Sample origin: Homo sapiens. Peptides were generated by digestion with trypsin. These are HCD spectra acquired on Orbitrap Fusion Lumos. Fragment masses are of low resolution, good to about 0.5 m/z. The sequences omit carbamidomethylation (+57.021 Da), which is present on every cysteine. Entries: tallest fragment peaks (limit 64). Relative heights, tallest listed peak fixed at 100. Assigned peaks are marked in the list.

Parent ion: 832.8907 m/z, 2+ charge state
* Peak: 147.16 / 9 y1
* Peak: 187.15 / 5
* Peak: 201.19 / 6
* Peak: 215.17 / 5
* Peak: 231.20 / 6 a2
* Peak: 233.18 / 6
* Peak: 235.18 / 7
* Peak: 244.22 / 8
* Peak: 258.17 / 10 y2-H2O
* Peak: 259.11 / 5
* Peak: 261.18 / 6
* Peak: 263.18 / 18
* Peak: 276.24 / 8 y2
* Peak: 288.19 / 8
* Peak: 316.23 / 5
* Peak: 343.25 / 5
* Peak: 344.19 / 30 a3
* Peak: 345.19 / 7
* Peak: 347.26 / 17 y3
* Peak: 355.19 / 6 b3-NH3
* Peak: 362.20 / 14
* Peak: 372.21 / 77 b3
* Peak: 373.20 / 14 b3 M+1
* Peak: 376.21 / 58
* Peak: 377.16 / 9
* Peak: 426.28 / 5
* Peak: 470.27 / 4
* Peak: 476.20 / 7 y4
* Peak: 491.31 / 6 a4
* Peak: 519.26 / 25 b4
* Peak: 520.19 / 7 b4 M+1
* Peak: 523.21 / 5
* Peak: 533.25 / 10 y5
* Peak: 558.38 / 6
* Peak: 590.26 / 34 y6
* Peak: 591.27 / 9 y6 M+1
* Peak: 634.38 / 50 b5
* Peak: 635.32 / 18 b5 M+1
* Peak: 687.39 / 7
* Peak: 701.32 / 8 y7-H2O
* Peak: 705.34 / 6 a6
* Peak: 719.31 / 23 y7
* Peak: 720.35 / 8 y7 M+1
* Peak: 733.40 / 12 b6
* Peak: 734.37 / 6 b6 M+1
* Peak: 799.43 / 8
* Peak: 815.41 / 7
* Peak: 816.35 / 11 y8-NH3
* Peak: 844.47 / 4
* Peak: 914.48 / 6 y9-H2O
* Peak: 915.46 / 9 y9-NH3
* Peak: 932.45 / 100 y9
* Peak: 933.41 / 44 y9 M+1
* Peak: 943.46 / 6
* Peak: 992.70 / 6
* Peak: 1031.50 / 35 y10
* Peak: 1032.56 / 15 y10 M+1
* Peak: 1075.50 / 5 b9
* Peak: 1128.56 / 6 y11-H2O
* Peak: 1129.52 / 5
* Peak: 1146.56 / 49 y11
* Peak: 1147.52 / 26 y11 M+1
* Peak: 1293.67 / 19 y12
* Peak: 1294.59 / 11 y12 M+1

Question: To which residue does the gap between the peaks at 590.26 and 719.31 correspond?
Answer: The spacing of 129.05 matches glutamate (E), whose residue mass is 129.04.

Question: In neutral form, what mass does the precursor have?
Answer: The calculation (m/z − 1.00728) × 2 returns 1663.767 Da.

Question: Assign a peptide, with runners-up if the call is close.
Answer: {"[-17.0265]-QFIFDVVNEGGEAEK": "high, 99%"}

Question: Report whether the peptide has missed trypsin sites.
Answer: No missed cleavages.

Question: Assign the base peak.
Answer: mz=932.45; ion=y9; description=the last 9 residues (VNEGGEAEK), charge 1+